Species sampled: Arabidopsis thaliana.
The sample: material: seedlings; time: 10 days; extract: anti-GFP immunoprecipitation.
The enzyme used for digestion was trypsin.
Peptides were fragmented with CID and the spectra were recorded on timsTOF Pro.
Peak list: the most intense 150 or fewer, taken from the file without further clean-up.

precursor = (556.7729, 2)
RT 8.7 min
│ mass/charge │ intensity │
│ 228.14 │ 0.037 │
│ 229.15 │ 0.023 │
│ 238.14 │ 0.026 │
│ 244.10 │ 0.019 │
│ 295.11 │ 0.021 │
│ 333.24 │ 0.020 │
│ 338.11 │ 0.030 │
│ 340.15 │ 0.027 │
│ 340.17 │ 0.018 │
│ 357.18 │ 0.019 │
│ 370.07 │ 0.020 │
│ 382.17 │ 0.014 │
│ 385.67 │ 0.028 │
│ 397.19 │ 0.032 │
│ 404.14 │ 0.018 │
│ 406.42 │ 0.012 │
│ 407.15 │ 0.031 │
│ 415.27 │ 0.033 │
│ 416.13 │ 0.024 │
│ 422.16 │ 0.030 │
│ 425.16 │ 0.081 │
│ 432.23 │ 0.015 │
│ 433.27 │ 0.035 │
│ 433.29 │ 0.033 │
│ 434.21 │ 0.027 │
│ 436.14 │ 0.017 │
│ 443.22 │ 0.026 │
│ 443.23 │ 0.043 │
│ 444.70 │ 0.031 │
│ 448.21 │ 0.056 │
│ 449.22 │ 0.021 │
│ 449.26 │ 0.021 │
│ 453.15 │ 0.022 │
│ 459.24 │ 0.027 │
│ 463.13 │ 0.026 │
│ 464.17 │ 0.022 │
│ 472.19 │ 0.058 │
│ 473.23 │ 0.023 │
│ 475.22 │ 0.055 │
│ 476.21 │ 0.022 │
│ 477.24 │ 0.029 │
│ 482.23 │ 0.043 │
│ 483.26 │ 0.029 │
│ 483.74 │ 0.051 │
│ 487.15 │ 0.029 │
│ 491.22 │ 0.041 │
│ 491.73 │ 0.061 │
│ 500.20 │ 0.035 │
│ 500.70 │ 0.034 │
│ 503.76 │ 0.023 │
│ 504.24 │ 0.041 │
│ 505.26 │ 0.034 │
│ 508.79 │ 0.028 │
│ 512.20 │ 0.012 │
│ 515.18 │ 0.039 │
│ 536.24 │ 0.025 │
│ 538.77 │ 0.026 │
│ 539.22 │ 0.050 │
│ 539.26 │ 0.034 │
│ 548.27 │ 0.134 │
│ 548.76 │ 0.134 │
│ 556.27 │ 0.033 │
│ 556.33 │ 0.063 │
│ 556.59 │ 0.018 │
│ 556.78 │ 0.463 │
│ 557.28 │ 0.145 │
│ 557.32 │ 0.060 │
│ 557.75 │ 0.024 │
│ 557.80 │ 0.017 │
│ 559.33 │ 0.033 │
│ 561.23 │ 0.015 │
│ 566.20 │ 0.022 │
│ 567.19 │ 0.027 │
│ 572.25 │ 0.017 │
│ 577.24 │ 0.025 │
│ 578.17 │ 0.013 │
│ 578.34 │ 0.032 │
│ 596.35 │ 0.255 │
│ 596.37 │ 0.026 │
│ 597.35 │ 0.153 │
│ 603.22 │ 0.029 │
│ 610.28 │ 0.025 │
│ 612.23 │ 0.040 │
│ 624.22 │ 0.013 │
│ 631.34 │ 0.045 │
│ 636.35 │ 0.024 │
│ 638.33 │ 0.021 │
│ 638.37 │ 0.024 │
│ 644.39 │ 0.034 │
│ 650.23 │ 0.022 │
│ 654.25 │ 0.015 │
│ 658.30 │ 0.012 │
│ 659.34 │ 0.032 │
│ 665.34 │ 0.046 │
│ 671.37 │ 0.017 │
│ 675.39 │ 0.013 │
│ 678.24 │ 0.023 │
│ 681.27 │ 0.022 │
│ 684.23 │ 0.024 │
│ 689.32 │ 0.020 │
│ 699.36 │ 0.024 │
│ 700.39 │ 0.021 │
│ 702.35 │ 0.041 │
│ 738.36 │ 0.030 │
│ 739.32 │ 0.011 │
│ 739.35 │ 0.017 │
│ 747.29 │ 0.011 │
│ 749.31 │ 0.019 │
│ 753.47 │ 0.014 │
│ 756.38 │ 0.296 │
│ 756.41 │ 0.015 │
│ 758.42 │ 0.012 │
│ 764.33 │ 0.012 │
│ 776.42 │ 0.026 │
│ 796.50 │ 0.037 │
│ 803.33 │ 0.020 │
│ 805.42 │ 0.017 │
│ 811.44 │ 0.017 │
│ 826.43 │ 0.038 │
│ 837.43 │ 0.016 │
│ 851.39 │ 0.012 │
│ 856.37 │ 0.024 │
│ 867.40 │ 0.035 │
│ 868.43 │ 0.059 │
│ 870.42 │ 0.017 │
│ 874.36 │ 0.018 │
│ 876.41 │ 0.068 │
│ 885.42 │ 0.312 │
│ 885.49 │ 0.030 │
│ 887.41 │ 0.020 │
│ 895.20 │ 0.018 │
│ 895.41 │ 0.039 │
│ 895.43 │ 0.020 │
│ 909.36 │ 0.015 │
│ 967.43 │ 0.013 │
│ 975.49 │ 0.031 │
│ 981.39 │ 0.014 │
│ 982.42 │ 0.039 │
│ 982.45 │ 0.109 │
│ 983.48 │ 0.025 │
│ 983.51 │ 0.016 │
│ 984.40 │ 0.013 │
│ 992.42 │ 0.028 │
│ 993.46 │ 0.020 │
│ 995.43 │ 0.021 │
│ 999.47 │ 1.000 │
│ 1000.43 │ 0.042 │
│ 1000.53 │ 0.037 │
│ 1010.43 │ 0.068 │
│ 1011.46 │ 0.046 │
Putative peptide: INEC[Carbamidomethyl]YTGKK
Chance of being right: 99%
Theoretical neutral mass: 1111.5332 Da
Share of listed intensity explained: 47%
Bond coverage: 5 of 8
Observed mass: 1111.531 Da
Residues the ladder does not order: T6-K9
Ion assignments:
228.14 b2
244.10 internal-NE
340.15 b3-NH3
357.18 b3
415.27 y4-H2O
433.29 y4
434.21 y7-H2O^2+
443.22 y7^2+
453.15 internal-EC[Carbamidomethyl]Y
491.73 y8-NH3^2+
548.27 prec-NH3^2+
556.78 prec^2+
557.28 prec^2+ M+1
578.34 y5-H2O
596.35 y5
597.35 y5 M+1
738.36 y6-H2O
739.35 y6-NH3
756.38 y6
867.40 y7-H2O
885.42 y7
982.45 y8-NH3
999.47 y8